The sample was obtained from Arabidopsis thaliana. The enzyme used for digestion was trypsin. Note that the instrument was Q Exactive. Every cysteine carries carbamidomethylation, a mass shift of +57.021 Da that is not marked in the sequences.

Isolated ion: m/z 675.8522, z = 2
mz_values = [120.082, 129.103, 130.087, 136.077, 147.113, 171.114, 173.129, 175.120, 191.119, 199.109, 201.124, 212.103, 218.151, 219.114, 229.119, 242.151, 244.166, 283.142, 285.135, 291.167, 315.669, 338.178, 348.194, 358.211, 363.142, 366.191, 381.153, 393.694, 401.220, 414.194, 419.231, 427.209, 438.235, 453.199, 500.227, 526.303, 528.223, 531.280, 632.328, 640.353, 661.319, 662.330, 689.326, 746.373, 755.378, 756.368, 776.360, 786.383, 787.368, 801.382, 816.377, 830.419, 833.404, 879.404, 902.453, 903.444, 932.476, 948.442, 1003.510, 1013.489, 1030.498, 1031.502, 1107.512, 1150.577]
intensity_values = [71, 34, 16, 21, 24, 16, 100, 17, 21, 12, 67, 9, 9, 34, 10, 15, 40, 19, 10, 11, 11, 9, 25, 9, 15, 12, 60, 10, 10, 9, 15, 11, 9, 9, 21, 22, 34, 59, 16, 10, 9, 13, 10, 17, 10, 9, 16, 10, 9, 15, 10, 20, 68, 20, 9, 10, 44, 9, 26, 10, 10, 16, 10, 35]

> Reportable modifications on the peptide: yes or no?
No, none to report.

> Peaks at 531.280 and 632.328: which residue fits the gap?
Spacing 101.048 -> threonine (T), residue mass 101.048.

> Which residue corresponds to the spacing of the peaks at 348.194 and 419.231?
The match is alanine (A): gap 71.037, residue mass 71.037.

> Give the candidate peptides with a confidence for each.
TVFAVSNTPSEAK (99%)

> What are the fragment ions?
173.129 = a2 | 120.082 = imm(F) | 833.404 = y8 | 201.124 = b2 | 531.280 = y5 | 932.476 = y9 | 1150.577 = y11 | 129.103 = y1-H2O | 219.114 = int FA | 1003.510 = y10 | 348.194 = b3 | 147.113 = y1 | 191.119 = int FA-CO | 746.373 = y7 | 632.328 = y6 | 171.114 = int AV | 130.087 = y1-NH3 | 419.231 = b4 | 199.109 = int TP | 816.377 = y8-NH3 | 401.220 = b4-H2O | 218.151 = y2

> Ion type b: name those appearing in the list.
b2, b3 and b4.

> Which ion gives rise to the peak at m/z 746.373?
The ion y7 gives the peak at m/z 746.373; it corresponds to the last 7 residues (NTPSEAK), charge 1+.

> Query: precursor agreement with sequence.
Expected m/z 675.8486; deviation +5.3 ppm.

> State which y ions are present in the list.
y1, y2, y5, y6, y7, y8, y9, y10 and y11.